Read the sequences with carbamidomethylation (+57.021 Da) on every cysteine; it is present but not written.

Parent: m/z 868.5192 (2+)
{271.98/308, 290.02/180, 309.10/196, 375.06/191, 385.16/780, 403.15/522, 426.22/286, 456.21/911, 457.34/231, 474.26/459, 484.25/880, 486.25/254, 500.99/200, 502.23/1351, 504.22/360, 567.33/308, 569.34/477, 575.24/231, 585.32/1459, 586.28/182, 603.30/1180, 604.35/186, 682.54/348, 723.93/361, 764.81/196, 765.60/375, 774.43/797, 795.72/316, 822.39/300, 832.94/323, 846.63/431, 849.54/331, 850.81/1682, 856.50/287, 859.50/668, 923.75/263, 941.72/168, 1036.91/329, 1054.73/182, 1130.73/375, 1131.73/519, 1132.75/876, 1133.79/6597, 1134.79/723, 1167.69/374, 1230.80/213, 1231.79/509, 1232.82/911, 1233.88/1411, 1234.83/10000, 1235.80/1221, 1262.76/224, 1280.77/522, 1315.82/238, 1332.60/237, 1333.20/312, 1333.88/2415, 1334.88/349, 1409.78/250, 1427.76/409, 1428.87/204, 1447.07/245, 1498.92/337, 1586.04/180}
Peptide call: GMTLVTPLQLLLFASK[Label:2H(4)]
Match confidence: high
Theoretical neutral mass: 1735.0256 Da
Matched intensity: 73%
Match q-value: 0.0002
Organism: Homo sapiens
Precursor neutral mass: 1735.024 Da
Annotation:
{271.98/308 [b3-H2O], 290.02/180 [b3], 309.10/196 [y3], 375.06/191 [unassigned], 385.16/780 [b4-H2O], 403.15/522 [b4], 426.22/286 [unassigned], 456.21/911 [y4], 457.34/231 [y4 isotope], 474.26/459 [a5], 484.25/880 [b5-H2O], 486.25/254 [unassigned], 500.99/200 [unassigned], 502.23/1351 [b5], 504.22/360 [unassigned], 567.33/308 [y10++], 569.34/477 [y5], 575.24/231 [a6], 585.32/1459 [b6-H2O], 586.28/182 [unassigned], 603.30/1180 [b6], 604.35/186 [b6 isotope], 682.54/348 [unassigned], 723.93/361 [y13++], 764.81/196 [unassigned], 765.60/375 [unassigned], 774.43/797 [y14++], 795.72/316 [unassigned], 822.39/300 [unassigned], 832.94/323 [unassigned], 846.63/431 [unassigned], 849.54/331 [unassigned], 850.81/1682 [unassigned], 856.50/287 [unassigned], 859.50/668 [p-H2O++], 923.75/263 [unassigned], 941.72/168 [unassigned], 1036.91/329 [unassigned], 1054.73/182 [unassigned], 1130.73/375 [unassigned], 1131.73/519 [unassigned], 1132.75/876 [unassigned], 1133.79/6597 [y10], 1134.79/723 [y10 isotope], 1167.69/374 [b11], 1230.80/213 [unassigned], 1231.79/509 [unassigned], 1232.82/911 [unassigned], 1233.88/1411 [unassigned], 1234.83/10000 [y11], 1235.80/1221 [y11 isotope], 1262.76/224 [b12-H2O], 1280.77/522 [b12], 1315.82/238 [y12-H2O], 1332.60/237 [unassigned], 1333.20/312 [unassigned], 1333.88/2415 [y12], 1334.88/349 [y12 isotope], 1409.78/250 [b13-H2O], 1427.76/409 [b13], 1428.87/204 [unassigned], 1447.07/245 [unassigned], 1498.92/337 [b14], 1586.04/180 [unassigned]}

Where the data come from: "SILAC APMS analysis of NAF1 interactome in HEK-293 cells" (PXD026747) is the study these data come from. Species: Homo sapiens. Affinity purification of GFP-tagged H/ACA RNP proteins (NAF1, NHP2, GAR1) from inducible HEK293 cells with SILAC labelling against control cells without the tagged protein. The aim is to map the interactome and the assembly intermediates of box H/ACA RNPs. The sample: strain: Flp-In T-REx 293; material: cells; time: 3 h induction. The sample was digested using trypsin. The mass spectrometer used for acquisition was LTQ Orbitrap Elite. Fragment masses are of low resolution, good to about 0.5 m/z.